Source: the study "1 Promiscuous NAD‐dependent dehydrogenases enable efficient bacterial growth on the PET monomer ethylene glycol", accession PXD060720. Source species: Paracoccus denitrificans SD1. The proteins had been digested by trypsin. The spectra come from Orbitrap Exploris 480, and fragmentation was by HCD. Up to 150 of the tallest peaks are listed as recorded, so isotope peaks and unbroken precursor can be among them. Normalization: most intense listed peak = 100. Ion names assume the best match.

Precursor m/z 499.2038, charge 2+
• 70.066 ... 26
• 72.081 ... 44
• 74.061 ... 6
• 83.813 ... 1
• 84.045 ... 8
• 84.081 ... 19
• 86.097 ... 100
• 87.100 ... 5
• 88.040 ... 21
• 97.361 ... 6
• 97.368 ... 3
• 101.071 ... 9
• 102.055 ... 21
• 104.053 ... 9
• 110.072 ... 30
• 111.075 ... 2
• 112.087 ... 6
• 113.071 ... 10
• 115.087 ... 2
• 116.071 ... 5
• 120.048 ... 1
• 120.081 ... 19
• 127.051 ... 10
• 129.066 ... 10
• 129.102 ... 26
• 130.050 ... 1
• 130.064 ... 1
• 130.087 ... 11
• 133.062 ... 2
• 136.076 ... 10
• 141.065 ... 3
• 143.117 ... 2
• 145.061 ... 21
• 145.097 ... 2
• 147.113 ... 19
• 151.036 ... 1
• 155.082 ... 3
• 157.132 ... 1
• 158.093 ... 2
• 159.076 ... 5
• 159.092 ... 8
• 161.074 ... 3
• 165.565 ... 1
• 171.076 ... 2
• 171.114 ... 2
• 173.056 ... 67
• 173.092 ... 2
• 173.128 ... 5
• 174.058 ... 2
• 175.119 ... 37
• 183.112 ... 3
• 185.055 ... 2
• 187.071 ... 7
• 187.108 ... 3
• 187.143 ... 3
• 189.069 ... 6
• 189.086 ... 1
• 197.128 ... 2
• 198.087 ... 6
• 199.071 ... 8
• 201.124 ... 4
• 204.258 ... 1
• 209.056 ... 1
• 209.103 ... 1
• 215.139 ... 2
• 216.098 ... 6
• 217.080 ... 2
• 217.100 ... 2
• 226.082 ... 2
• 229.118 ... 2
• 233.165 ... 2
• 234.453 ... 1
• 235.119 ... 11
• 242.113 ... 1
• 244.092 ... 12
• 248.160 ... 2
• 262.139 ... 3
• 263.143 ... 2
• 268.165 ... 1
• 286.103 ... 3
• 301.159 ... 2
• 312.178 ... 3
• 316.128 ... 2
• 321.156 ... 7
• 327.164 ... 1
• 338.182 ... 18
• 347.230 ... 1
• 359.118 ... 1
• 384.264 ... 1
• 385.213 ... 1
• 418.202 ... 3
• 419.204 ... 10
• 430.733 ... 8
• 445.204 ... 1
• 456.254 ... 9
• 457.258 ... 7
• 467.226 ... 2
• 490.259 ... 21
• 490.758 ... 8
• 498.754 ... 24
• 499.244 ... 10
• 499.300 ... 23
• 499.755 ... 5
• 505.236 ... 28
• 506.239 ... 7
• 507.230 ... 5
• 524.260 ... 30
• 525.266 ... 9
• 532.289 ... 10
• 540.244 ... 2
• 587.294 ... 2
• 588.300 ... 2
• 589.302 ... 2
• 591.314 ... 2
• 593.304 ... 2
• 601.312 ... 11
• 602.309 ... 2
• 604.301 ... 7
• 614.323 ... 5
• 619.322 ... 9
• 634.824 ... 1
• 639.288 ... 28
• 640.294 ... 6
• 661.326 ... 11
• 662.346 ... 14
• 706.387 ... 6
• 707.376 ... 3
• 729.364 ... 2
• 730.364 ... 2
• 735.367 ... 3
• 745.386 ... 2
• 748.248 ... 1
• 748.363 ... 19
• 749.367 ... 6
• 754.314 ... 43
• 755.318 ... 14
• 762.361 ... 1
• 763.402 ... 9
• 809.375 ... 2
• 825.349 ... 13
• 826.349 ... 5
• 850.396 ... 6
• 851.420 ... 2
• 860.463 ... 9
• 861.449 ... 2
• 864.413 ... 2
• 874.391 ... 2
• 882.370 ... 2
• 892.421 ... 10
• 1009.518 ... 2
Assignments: y1 175.119, y2 338.182, y3 524.260, y4 639.288, y5 754.314, y6 825.349, y7 882.370, b2 173.056, b3 244.092, b4 359.118, y1-NH3 158.093, y2-NH3 321.156, y3-NH3 507.230, b3-H2O 226.082, a1 88.040, a2 145.061, a3 216.098, immonium R-NH3 112.087, immonium Y 136.076, immonium W 159.092, b2 isotope 174.058, a3 isotope 217.100, y3 isotope 525.266, y4 isotope 640.294, y5 isotope 755.318, y6 isotope 826.349
Potential peptides:
* DGADDWYR | confident
Modified residues: none; Chemical formula: C43H56N12O16; Explained intensity: 30%; Bonds covered: 7 of 7; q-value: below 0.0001; Measured neutral mass: 996.393 Da; Stretches of unproven order: none
Probably co-isolated: RFDLSESGVSNER (3+), giving y3 418.202, b3 419.204, y4 505.236, b4 532.289, y5 604.301, b5 619.322, y6 661.326, b6 748.363